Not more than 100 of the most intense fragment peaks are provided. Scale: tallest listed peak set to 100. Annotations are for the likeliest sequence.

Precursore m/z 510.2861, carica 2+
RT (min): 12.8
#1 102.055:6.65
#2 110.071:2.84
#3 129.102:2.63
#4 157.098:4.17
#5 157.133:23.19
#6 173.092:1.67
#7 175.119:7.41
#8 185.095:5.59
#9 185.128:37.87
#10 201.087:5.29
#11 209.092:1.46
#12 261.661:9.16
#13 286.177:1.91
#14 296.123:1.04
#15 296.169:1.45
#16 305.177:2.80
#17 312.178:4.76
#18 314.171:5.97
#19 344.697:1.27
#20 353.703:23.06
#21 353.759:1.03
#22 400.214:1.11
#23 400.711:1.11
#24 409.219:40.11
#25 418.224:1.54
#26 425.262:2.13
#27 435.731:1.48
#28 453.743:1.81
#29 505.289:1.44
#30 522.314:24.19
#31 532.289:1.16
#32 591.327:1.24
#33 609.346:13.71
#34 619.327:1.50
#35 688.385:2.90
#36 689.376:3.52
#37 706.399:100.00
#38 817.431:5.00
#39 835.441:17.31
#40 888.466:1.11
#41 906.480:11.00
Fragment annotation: 706.399 -> y6, 409.219 -> y7-H2O++, 185.128 -> b2, 522.314 -> y4, 157.133 -> a2, 353.703 -> y6++, 835.441 -> y7, 609.346 -> y5, 906.480 -> y8, 261.661 -> y4++, 175.119 -> y1, 102.055 -> Imm-E, 314.171 -> b3, 201.087 -> internal AE, 817.431 -> y7-H2O, 312.178 -> y2, 689.376 -> y6-NH3, 688.385 -> y6-H2O, 110.071 -> Imm-H, 305.177 -> y5++, 425.262 -> y3, 286.177 -> a3, 453.743 -> y8++, 173.092 -> internal AE-CO, 418.224 -> y7++, 296.169 -> y5-H2O++, 505.289 -> y4-NH3, 344.697 -> y6-H2O++, 532.289 -> internal PSPLH, 888.466 -> y8-H2O
Interpretation: LAEPSPLHR
Assignment confidence: 99%
Chemical formula: C45H74N14O13
Monoisotopic mass: 1018.5560 Da
Precursor mass error: +1.6 ppm
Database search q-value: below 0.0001
Measured neutral mass: 1018.558 Da

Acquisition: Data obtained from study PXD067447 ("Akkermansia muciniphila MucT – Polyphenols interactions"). Sample organism: Akkermansia muciniphila ATCC BAA-835. Sample conditions: strain: MucT (ATCC BAA-835); material: cells; medium: basal medium; treatment: vehicle control; time: 21 h. Digestion protease: trypsin. Precursors were fragmented using HCD; instrument: Orbitrap Exploris 480.